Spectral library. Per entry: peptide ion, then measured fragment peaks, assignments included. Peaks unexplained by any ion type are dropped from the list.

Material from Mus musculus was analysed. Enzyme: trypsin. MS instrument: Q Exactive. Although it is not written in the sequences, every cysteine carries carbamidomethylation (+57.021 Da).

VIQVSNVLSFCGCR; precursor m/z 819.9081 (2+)
120.081: 112 <imm. F> / 175.119: 157 <y1> / 185.165: 607 <a2> / 200.139: 260 <internal QV-CO> / 202.082: 79 <internal SN>
213.160: 405 <b2> / 228.134: 158 <internal QV> / 242.149: 211 <internal IQ> / 297.156: 61 <internal QVS-H2O> / 301.152: 128 <internal VSN>
315.167: 63 <internal QVS> / 318.121: 46 <y2-NH3> / 341.218: 889 <b3> / 392.170: 136 <y3> / 400.218: 56 <internal VSNV>
414.233: 43 <internal SNVL> / 440.285: 94 <b4> / 535.174: 125 <y4-NH3> / 552.201: 232 <y4> / 623.353: 50 <b6-H2O>
624.339: 73 <b6-NH3> / 641.358: 56 <b6> / 699.269: 243 <y5> / 704.825: 119 <y12-H2O++> / 740.427: 85 <b7>
786.301: 801 <y6> / 899.384: 917 <y7> / 998.452: 277 <y8> / 1112.496: 326 <y9> / 1181.511: 50 <y10-H2O>
1182.508: 82 <y10-NH3> / 1199.528: 1000 <y10> / 1298.598: 562 <y11> / 1409.640: 127 <y12-NH3> / 1426.650: 159 <y12>
P(correct): 99%